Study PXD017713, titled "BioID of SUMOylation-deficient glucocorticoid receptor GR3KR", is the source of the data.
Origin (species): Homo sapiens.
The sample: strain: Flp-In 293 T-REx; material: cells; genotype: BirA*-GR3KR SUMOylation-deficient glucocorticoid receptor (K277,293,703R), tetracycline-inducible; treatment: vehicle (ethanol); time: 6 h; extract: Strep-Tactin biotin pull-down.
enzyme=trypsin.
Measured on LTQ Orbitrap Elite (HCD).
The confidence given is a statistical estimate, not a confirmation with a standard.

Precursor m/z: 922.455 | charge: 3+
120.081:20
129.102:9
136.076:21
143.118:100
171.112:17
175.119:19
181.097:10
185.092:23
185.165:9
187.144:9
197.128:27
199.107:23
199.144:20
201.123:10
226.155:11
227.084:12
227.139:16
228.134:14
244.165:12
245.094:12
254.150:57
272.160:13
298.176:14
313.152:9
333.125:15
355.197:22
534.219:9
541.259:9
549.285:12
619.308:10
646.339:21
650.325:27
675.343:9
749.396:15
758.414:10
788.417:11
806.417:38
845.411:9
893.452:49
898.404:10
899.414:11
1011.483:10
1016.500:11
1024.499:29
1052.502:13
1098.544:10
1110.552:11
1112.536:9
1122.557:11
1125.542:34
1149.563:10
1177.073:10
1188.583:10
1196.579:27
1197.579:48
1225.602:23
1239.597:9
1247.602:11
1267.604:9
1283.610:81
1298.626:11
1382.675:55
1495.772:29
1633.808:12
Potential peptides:
  (+57.02)-LTTPTYGDLNHLVSATMSGVTTC(+57.02)LR 0.70
  LTTPTYGDLNH(+57.02)LVSATMSGVTTC(+57.02)LR 0.05
The site of the modification is ambiguous.
Measured neutral mass: 2764.343 Da
Identified fragments for the first candidate:
120.081:20 unknown
129.102:9 unknown
136.076:21 Y immonium
143.118:100 a1
171.112:17 b1
175.119:19 y1
181.097:10 internal TP-H2O
185.092:23 unknown
185.165:9 unknown
187.144:9 unknown
197.128:27 unknown
199.107:23 internal TP
199.144:20 unknown
201.123:10 internal VT
226.155:11 unknown
227.084:12 unknown
227.139:16 unknown
228.134:14 internal LN
244.165:12 a2
245.094:12 unknown
254.150:57 b2-H2O
272.160:13 b2
298.176:14 unknown
313.152:9 unknown
333.125:15 unknown
355.197:22 b3-H2O
534.219:9 internal PTYGD
541.259:9 unknown
549.285:12 y4
619.308:10 unknown
646.339:21 unknown
650.325:27 y5
675.343:9 unknown
749.396:15 y6
758.414:10 unknown
788.417:11 y7-H2O
806.417:38 y7
845.411:9 unknown
893.452:49 y8
898.404:10 unknown
899.414:11 unknown
1011.483:10 unknown
1016.500:11 y19^2
1024.499:29 y9
1052.502:13 unknown
1098.544:10 unknown
1110.552:11 unknown
1112.536:9 unknown
1122.557:11 unknown
1125.542:34 y10
1149.563:10 unknown
1177.073:10 unknown
1188.583:10 y22-NH3^2
1196.579:27 y11
1197.579:48 unknown
1225.602:23 unknown
1239.597:9 b23^2
1247.602:11 y23^2
1267.604:9 unknown
1283.610:81 y12
1298.626:11 unknown
1382.675:55 y13
1495.772:29 y14
1633.808:12 unknown